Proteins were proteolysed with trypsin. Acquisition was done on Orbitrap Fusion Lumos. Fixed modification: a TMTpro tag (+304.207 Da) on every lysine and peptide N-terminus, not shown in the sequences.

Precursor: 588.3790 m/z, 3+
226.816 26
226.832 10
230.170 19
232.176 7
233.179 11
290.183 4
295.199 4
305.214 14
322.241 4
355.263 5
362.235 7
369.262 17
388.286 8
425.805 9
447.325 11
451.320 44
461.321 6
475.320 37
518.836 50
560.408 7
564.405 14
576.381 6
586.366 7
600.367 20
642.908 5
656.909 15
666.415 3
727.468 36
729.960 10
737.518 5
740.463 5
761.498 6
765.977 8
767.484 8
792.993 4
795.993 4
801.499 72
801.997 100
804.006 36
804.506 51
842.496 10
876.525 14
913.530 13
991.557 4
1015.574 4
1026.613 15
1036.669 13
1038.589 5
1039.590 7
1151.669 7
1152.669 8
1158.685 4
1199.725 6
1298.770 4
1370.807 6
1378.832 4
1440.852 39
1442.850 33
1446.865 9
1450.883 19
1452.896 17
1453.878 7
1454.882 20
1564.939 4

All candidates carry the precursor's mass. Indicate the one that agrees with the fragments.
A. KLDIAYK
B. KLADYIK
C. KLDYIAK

Choice B (KLADYIK).

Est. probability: 99%
Labelled peaks: 451.320 y1, 564.405 y2, 727.468 y3, 842.496 y4, 913.530 y5, 1026.613 y6, 737.518 b1, 369.262 b1^2+, 425.805 b2^2+, 461.321 b3^2+, 1036.669 b4, 518.836 b4^2+, 1199.725 b5, 600.367 b5^2+, 656.909 b6^2+, 305.214 intact tag